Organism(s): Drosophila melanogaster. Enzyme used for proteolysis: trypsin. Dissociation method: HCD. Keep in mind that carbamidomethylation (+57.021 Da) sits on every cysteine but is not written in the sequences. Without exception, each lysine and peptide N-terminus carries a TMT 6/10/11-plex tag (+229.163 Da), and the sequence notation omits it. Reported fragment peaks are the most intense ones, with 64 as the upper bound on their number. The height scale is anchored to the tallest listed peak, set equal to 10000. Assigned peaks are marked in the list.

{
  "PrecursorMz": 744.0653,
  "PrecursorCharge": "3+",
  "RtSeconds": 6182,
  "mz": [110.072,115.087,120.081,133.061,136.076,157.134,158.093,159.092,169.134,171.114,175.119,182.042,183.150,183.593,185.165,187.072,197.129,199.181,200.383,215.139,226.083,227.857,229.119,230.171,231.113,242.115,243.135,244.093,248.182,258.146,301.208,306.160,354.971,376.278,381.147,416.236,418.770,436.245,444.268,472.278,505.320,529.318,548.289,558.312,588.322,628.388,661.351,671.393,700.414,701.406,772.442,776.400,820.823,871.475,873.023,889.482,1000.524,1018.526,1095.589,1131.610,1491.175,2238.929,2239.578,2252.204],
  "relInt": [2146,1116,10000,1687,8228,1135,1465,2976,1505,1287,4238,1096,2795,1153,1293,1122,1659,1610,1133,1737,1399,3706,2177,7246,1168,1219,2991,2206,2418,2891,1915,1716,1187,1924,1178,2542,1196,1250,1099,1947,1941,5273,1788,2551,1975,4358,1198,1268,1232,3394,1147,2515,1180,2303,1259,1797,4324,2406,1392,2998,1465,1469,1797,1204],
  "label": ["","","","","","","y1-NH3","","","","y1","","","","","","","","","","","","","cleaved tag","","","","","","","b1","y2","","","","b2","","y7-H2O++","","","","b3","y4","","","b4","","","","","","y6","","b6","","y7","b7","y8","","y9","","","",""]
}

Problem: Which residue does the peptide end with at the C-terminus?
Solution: That is arginine (R).

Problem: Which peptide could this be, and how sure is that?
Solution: {"ADLVDQEVLELVEIEMR": "99%"}

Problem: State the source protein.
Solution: Elongation factor Tu, mitochondrial (mEFTu2, Q7K3V6), residues 183 to 199.

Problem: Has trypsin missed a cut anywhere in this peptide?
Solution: No missed cleavages.

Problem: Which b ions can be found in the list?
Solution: b1, b2, b3, b4, b6 and b7.